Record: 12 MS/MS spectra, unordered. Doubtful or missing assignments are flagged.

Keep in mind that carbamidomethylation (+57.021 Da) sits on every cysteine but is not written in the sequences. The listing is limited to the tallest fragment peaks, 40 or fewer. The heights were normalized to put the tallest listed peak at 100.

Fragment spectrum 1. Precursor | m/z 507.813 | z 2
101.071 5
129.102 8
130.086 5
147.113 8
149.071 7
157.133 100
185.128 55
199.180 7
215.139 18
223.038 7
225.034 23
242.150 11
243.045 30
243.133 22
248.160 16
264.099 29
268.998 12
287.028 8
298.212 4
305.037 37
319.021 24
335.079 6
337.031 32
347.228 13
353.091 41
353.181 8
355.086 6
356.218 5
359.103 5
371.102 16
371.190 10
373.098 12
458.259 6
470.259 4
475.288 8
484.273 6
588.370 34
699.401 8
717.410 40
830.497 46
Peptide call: ALLELQVTK, probability 99%
Modifications: none | Calculated monoisotopic mass: 1013.6121 Da | Intensity explained: 59% | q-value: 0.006 | Residues whose order the peaks leave open: A1-L2
Matched peaks: immonium Q = 101.071 | y1-H2O = 129.102 | y1-NH3 = 130.086 | y1 = 147.113 | a2 = 157.133 | b2 = 185.128 | int. LE-CO = 215.139 | int. LQ = 242.150 | int. LE = 243.133 | y2 = 248.160 | b3 = 298.212 | y3 = 347.228 | int. ELQ-H2O = 353.181 | int. LLE = 356.218 | int. ELQ = 371.190 | y4-NH3 = 458.259 | int. ELQV = 470.259 | y4 = 475.288 | int. LELQ = 484.273 | y5 = 588.370 | y6-H2O = 699.401 | y6 = 717.410 | y7 = 830.497

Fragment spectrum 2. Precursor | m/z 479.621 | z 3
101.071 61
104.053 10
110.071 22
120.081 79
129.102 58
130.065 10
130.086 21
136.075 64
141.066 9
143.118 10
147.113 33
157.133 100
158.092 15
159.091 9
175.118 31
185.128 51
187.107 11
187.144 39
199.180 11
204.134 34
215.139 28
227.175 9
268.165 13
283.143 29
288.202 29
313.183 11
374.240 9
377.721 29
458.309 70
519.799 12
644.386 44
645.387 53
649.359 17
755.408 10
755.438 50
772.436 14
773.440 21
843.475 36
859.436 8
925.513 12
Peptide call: not identified

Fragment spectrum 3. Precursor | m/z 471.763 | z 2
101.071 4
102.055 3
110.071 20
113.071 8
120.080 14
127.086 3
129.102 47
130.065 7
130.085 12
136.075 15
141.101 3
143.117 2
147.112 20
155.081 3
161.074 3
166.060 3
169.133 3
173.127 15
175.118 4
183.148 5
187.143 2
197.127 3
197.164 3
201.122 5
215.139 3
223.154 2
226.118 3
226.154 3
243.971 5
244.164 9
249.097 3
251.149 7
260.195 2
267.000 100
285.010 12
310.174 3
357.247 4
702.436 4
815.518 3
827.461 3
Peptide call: no reliable match

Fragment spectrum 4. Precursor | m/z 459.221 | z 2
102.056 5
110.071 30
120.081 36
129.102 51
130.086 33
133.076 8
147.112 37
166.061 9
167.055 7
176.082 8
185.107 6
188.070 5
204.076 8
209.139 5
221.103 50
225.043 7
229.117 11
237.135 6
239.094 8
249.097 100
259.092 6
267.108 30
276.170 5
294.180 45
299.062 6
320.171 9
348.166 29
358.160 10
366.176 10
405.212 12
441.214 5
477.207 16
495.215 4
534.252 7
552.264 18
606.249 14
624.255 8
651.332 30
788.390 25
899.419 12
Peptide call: EHVEEFK, probability 95%
Modifications: none | Calculated monoisotopic mass: 916.4290 Da | Intensity explained: 80% | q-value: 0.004 | Residues whose order the peaks leave open: none
Matched peaks: a1 = 102.056 | immonium H = 110.071 | immonium F = 120.081 | y1-H2O = 129.102 | y1-NH3 = 130.086 | y1 = 147.112 | int. HV-CO = 209.139 | int. VE = 229.117 | int. HV = 237.135 | b2-H2O = 249.097 | int. EE = 259.092 | b2 = 267.108 | y2-H2O = 276.170 | y2 = 294.180 | b3-H2O = 348.166 | int. VEE = 358.160 | b3 = 366.176 | y3-H2O = 405.212 | b4-H2O = 477.207 | b4 = 495.215 | y4-H2O = 534.252 | y4 = 552.264 | b5-H2O = 606.249 | b5 = 624.255 | y5 = 651.332 | y6 = 788.390

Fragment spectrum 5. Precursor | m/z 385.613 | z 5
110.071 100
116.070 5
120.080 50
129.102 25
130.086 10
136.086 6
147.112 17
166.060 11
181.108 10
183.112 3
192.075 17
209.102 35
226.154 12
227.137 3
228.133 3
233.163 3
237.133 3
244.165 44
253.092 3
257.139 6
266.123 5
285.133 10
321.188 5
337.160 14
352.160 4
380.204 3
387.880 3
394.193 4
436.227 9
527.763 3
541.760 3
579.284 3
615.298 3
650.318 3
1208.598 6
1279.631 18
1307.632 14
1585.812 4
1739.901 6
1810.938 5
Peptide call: unknown

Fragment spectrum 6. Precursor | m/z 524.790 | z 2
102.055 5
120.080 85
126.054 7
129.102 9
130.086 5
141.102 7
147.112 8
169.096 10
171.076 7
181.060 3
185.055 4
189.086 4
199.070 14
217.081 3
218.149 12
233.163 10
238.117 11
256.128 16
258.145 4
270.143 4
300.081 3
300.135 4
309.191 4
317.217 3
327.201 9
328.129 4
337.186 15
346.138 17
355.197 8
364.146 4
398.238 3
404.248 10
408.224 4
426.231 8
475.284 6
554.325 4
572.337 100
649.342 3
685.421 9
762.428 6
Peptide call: unassigned

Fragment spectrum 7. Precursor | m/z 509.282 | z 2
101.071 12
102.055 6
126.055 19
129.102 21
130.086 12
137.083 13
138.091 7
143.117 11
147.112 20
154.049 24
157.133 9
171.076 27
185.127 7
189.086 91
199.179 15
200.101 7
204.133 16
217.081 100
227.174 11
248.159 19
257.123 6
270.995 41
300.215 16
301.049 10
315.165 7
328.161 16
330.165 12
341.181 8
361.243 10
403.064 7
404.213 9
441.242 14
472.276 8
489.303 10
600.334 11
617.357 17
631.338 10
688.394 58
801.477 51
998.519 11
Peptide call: SELAQQITK, probability 99%
Modifications: none | Calculated monoisotopic mass: 1016.5502 Da | Intensity explained: 66% | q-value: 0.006 | Residues whose order the peaks leave open: S1-E2
Matched peaks: immonium Q = 101.071 | immonium E = 102.055 | y1-H2O = 129.102 | y1-NH3 = 130.086 | y1 = 147.112 | int. LA-CO = 157.133 | int. LA = 185.127 | a2 = 189.086 | int. AQ = 200.101 | b2 = 217.081 | y2 = 248.159 | int. QQ = 257.123 | int. AQQ = 328.161 | b3 = 330.165 | y3 = 361.243 | int. LAQQ = 441.242 | y4-NH3 = 472.276 | y4 = 489.303 | y5-NH3 = 600.334 | y5 = 617.357 | y6 = 688.394 | y7 = 801.477

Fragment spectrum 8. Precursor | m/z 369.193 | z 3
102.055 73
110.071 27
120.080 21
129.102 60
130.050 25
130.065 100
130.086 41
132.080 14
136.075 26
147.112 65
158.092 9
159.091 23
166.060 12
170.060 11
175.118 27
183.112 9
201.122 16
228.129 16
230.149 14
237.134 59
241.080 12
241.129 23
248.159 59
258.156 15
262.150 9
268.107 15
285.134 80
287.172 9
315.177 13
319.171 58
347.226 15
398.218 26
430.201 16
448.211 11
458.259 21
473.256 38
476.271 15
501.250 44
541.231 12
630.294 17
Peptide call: no peptide assigned

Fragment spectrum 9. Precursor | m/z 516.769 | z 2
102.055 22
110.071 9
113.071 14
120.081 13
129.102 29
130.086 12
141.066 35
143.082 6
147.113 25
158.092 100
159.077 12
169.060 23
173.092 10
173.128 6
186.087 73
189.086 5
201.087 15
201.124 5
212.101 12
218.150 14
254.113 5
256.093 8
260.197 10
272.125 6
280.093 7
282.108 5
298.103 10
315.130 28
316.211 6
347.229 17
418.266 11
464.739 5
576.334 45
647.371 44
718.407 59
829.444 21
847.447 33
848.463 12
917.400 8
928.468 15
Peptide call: NAEAAGTASLK, probability 99%
Modifications: none | Calculated monoisotopic mass: 1031.5247 Da | Intensity explained: 83% | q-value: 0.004 | Residues whose order the peaks leave open: N1-A2, G6-T7
Matched peaks: immonium E = 102.055 | y1-H2O = 129.102 | y1-NH3 = 130.086 | int. GT-H2O = 141.066 | int. AA = 143.082 | y1 = 147.113 | a2 = 158.092 | int. GT = 159.077 | b2-NH3 = 169.060 | int. TA = 173.092 | int. SL-CO = 173.128 | b2 = 186.087 | int. AE = 201.087 | int. SL = 201.124 | int. AEA-H2O = 254.113 | y2 = 260.197 | int. AEA = 272.125 | b3-NH3 = 298.103 | b3 = 315.130 | y3 = 347.229 | y4 = 418.266 | y6 = 576.334 | y7 = 647.371 | y8 = 718.407 | y9-H2O = 829.444 | y9 = 847.447

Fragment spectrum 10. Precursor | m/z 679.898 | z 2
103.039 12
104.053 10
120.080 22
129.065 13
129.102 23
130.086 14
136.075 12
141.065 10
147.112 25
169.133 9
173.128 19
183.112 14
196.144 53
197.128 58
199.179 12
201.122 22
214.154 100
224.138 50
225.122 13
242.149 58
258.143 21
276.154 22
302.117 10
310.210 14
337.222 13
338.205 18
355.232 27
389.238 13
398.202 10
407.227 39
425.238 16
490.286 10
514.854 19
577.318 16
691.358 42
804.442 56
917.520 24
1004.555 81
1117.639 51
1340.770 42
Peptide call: LSLGALGKETIEK, probability 98%
Modifications: none | Calculated monoisotopic mass: 1357.7817 Da | Intensity explained: 32% | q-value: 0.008 | Residues whose order the peaks leave open: L1-S2, L3-A5, G7-E9
Matched peaks: y1-H2O = 129.102 | y1-NH3 = 130.086 | y1 = 147.112 | a2 = 173.128 | b2-H2O = 183.112 | b2 = 201.122 | int. LGA = 242.149 | y2-H2O = 258.143 | y2 = 276.154 | int. LGAL = 355.232 | y3 = 389.238 | y4 = 490.286 | y7 = 804.442 | y8 = 917.520

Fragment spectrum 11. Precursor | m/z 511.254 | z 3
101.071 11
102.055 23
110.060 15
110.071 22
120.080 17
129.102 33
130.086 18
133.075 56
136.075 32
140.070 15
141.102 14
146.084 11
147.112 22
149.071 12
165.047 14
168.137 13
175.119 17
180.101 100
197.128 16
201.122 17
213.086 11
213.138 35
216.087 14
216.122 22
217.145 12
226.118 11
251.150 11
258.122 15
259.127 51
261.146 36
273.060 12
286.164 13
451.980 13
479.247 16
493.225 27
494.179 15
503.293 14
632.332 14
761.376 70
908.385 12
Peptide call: unknown

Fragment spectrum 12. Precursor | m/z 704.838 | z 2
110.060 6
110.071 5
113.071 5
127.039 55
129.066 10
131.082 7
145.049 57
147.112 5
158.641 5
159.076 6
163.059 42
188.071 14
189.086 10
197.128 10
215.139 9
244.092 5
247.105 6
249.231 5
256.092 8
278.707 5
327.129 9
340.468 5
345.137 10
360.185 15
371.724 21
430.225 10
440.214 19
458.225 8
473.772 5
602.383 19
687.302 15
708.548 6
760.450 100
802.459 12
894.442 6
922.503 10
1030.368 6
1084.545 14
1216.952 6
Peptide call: not identified

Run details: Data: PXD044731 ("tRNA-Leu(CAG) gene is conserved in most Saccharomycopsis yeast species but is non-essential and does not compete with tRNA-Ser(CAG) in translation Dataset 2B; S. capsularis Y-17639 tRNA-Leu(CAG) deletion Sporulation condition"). Sample from Saccharomycopsis capsularis. The proteins were cleaved with trypsin. The instrument was Q Exactive. Charge deconvolution was applied to those fragments whose charge was readable.